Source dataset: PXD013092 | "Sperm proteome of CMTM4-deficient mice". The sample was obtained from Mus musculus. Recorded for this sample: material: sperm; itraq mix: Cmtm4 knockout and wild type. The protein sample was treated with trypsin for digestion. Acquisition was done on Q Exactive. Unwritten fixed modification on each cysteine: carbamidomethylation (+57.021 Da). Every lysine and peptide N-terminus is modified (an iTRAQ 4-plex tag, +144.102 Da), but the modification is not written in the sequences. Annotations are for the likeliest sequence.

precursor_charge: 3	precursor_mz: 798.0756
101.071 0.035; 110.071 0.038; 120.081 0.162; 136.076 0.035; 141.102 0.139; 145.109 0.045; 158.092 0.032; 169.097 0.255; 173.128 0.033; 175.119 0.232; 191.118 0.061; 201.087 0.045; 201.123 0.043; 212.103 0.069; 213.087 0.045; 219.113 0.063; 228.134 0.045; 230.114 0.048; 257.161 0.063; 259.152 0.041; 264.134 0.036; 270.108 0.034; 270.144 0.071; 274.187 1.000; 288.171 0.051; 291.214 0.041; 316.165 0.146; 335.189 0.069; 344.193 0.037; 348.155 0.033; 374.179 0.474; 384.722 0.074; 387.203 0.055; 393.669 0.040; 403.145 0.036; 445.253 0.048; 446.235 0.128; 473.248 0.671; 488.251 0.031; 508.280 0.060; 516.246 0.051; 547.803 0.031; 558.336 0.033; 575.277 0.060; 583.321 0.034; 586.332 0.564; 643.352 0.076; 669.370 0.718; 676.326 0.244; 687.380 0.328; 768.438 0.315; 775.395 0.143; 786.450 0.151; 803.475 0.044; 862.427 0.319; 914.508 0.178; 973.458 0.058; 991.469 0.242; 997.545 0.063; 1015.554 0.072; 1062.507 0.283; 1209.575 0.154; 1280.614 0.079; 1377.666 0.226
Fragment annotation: 175.119 = y1; 274.187 = y2; 446.235 = y4; 575.277 = y5; 676.326 = y6; 775.395 = y7; 862.427 = y8; 991.469 = y9; 1062.507 = y10; 1209.575 = y11; 1280.614 = y12; 1377.666 = y13; 259.152 = b1; 374.179 = b2; 473.248 = b3; 586.332 = b4; 687.380 = b5; 786.450 = b6; 914.508 = b7; 1015.554 = b8; 158.092 = y1-NH3; 257.161 = y2-NH3; 973.458 = y9-H2O; 669.370 = b5-H2O; 768.438 = b6-H2O; 997.545 = b8-H2O; 445.253 = a3; 558.336 = a4; 141.102 = int. PA-CO; 169.097 = int. PA; 173.128 = int. TV-CO; 191.118 = int. AF-CO; 201.087 = int. AE; 201.123 = int. TV; 212.103 = int. QT-H2O; 219.113 = int. AF; 228.134 = int. VQ; 230.114 = int. QT; 270.144 = int. TPA; 316.165 = int. PAF; 348.155 = int. FAE; 387.203 = int. PAFA; 403.145 = int. TEGD; 516.246 = int. PAFAE; 101.071 = immonium Q; 120.081 = immonium F; 145.109 = tag ion
Sequences that fit:
1. NDVITVQTPAFAESVTEGDVR: 99%
PTMs: only the fixed ones | Elemental formula: C100[13C]3H166N27[15N]O37 | Monoisotopic mass: 2391.2040 Da | Precursor error: +0.4 ppm | Matched intensity: 92% | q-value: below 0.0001 | Source protein: Dihydrolipoyllysine-residue succinyltransferase component of 2-oxoglutarate dehydrogenase complex, mitochondrial (Dlst, Q9D2G2) | Protein's organism: Mus musculus | Neutral mass: 2391.205 Da | Order not fixed by the main ion series: G18-D19